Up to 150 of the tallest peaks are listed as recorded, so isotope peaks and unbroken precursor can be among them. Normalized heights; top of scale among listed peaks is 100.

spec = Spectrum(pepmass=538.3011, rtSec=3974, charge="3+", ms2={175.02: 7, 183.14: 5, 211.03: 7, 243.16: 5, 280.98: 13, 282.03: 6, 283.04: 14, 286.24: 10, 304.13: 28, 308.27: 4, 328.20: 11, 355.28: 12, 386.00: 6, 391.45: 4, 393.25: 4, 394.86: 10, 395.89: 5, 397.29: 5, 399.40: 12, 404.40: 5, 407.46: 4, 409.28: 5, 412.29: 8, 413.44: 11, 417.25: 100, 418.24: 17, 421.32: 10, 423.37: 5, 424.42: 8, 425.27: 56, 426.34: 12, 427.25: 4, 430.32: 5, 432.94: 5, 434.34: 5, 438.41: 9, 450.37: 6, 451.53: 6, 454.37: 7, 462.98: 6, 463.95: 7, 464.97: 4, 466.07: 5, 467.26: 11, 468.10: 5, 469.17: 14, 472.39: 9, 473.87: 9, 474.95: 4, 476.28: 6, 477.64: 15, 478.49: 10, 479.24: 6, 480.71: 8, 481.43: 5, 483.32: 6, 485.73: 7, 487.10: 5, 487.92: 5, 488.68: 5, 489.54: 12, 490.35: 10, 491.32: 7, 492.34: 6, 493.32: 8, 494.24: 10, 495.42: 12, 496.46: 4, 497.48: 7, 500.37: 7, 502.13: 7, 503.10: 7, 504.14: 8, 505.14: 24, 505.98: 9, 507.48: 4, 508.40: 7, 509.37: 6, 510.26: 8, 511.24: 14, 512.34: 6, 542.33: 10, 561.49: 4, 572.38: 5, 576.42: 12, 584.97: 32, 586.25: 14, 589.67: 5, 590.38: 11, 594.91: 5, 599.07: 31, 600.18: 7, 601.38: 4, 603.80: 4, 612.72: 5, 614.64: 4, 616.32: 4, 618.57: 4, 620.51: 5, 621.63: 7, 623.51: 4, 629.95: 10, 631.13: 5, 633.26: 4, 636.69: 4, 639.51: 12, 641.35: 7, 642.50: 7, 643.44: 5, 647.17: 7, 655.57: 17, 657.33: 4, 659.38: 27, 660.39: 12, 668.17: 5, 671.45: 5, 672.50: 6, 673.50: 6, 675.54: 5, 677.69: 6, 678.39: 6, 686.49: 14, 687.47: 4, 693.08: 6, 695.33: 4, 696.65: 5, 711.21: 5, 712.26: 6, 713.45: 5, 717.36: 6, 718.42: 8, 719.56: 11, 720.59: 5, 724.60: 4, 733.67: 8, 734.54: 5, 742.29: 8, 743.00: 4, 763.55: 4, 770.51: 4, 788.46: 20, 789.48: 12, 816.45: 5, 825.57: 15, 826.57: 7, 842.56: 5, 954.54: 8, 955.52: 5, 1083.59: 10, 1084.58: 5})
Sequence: KILGLNGEEEIIER (0.99)
Modified residues: none
Theoretical neutral mass: 1611.8832 Da
Share of listed intensity explained: 31%
Cleavages seen: 9 of 13
Species: Mesomycoplasma hyopneumoniae
Precursor neutral mass: 1611.881 Da
Stretches of unproven order: K1-I2, L5-N6, G7-E8, E13-R14
Peak identities: 304.13 y2, 417.25 y3, 659.38 y5, 788.46 y6, 394.86 y6^2+, 629.95 y11^2+, 686.49 y12^2+, 355.28 b3, 412.29 b4, 639.51 b6, 825.57 b8, 413.44 b8^2+, 954.54 b9, 477.64 b9^2+, 1083.59 b10, 542.33 b10^2+, 599.07 b11^2+, 655.57 b12^2+, 418.24 y3 M+1, 660.39 y5 M+1, 789.48 y6 M+1, 826.57 b8 M+1, 955.52 b9 M+1, 1084.58 b10 M+1

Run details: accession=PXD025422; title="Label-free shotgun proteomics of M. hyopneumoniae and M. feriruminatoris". Species listed for the study: Mesomycoplasma hyopneumoniae 232 and Mycoplasma feriruminatoris. Experimental condition: strain: 232; material: cells; medium: Hayflick medium without glucose with 0.5% sodium pyruvate; time: 48 h growth. Protease used: trypsin. Fragmentation: CID; instrument: LTQ Orbitrap Velos. Low-resolution MS/MS; allow 0.5 m/z on fragment masses.